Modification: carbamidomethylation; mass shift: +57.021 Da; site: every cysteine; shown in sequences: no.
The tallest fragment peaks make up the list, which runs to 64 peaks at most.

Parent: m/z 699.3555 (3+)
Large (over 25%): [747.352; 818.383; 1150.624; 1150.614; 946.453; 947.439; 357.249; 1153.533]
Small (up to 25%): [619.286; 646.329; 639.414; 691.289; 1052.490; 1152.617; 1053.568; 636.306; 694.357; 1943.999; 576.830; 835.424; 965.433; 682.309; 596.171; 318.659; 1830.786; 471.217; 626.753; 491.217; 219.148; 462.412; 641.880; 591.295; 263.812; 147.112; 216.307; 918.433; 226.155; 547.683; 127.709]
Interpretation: [Gln->pyro-Glu]-QLEHQQAQPGDNQGPKPLK
Posterior probability: 0.99
Mods: cyclisation to pyroglutamate on the N-terminus; Precursor mass error: +0.0 ppm; Protein match: LIM domain and actin-binding protein 1 isoform X1 (LOC113496135, A0A7E5VRU4); Residues: 558-576; Organism: Trichoplusia ni; Order taken from the database: Q1-H4, G10-Q13, G14-K16, P17-L18
Assigned peaks:
747.352 → b6+
818.383 → b7+
1150.624 → y11+
946.453 → b8+
357.249 → y3+
619.286 → b5+
639.414 → y6+
1053.568 → y10+
491.217 → b4+
147.112 → y1+
226.155 → internal PK

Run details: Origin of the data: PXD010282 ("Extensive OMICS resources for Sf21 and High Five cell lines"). Organisms in this study: Spodoptera frugiperda and Trichoplusia ni. Recorded for this sample: strain: High Five; material: cells; extract: tryptic peptides, high pH reversed-phase prefractionated; method: MaxQuant Andromeda peak list, HCD FTMS. The protein sample was treated with trypsin for digestion. The peak lists were processed by MaxQuant, which moves fragments of known charge to their 1+ m/z.